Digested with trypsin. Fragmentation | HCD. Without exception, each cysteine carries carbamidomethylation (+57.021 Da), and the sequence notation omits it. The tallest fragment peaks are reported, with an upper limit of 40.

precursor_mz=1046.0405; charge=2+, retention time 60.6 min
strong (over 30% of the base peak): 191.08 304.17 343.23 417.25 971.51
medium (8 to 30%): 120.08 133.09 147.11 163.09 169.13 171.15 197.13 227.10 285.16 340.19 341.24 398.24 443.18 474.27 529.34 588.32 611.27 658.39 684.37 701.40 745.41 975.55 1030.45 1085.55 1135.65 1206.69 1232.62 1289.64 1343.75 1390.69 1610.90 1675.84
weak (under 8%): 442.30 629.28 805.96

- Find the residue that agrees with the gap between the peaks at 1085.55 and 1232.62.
  Delta = 147.07; match: phenylalanine (F) (residue mass 147.07).

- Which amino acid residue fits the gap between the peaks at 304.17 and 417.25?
  The gap amounts to 113.08; the matching residue is leucine or isoleucine (L/I) at residue mass 113.08.

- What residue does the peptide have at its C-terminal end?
  K (lysine).

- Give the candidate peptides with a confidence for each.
  [+43.0058]-FLLGNLTGFNPETDSVPVK
Match confidence: strong

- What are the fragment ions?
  {"120.08": "imm F", "147.11": "y1", "163.09": "a1", "169.13": "int VP-28", "191.08": "b1", "197.13": "int VP", "227.10": "int PE", "285.16": "int LGN", "304.17": "b2", "343.23": "y3", "398.24": "int LLGN", "417.25": "b3", "442.30": "y4", "443.18": "int PETD", "474.27": "b4", "529.34": "y5", "588.32": "b5", "629.28": "int PETDSV", "684.37": "b6-17", "701.40": "b6", "745.41": "y7", "971.51": "y9", "1085.55": "y10", "1232.62": "y11", "1289.64": "y12", "1390.69": "y13"}

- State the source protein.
  Isoleucine--tRNA ligase, mitochondrial (Iars2, Q8BIJ6), residues 732 to 750.

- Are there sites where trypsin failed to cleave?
  There are none.